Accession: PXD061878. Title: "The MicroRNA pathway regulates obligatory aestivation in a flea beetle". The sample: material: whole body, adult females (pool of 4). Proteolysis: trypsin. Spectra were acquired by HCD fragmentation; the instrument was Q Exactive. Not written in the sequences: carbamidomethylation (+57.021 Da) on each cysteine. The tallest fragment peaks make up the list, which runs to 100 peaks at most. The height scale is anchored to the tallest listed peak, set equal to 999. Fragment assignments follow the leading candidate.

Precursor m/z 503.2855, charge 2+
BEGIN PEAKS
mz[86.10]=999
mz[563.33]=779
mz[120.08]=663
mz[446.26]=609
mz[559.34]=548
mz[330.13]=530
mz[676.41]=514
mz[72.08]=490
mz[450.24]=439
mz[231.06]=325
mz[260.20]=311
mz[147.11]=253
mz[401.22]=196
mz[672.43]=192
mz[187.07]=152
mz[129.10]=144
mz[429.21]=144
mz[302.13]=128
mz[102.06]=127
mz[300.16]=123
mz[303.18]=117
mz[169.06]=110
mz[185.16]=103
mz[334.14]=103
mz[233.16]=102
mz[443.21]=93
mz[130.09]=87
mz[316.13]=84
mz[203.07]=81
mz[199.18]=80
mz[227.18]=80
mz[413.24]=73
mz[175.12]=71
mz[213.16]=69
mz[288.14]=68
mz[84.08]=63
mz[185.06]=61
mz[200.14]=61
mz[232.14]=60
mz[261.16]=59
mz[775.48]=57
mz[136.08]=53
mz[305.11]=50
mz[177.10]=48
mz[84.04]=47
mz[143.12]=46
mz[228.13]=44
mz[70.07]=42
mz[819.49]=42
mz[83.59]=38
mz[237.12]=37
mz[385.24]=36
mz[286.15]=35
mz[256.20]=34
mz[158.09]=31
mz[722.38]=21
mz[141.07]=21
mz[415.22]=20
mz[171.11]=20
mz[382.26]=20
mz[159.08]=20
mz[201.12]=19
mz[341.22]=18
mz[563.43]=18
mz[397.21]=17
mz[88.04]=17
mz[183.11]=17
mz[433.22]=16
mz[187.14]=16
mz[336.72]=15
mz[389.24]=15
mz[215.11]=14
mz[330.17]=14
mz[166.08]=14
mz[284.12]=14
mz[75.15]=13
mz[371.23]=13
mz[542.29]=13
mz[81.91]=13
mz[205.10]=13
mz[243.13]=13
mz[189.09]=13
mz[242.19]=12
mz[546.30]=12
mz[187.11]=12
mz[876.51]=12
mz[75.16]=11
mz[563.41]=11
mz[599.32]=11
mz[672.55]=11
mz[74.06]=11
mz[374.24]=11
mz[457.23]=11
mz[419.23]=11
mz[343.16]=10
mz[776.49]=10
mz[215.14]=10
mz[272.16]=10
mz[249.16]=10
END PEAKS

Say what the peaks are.
86.10: immonium L/I
120.08: immonium F
446.26: y4
559.34: y5
260.20: y2
147.11: y1
672.43: y6
187.07: b2
129.10: y1-H2O
429.21: b4-H2O
102.06: a1
300.16: int LGE
169.06: b2-H2O
334.14: b3
233.16: int FL-CO
130.09: y1-NH3
316.13: b3-H2O
199.18: int LL-CO
227.18: int LL
413.24: int LLGE
84.08: immonium K-NH3
261.16: int FL
177.10: int GF-CO
84.04: immonium E-H2O
143.12: int LG-CO
819.49: y7
171.11: int LG
159.08: a2
336.72: y6^2+
389.24: y3
371.23: y3-H2O
542.29: b5-H2O
205.10: int GF
243.13: int EI
242.19: y2-H2O
599.32: b6-H2O
374.24: int FLL
215.14: int EI-CO

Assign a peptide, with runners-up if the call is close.
1) EGFLLGEIK (confident, 99%)
Probable co-eluting peptide: DDVILFAGR, 2+, precursor 503.27. Ions: y1 175.12, b2 231.06, y2 232.14, y3 303.18, b3 330.13, b4 443.21, y4 450.24, y5 563.33, y6 676.41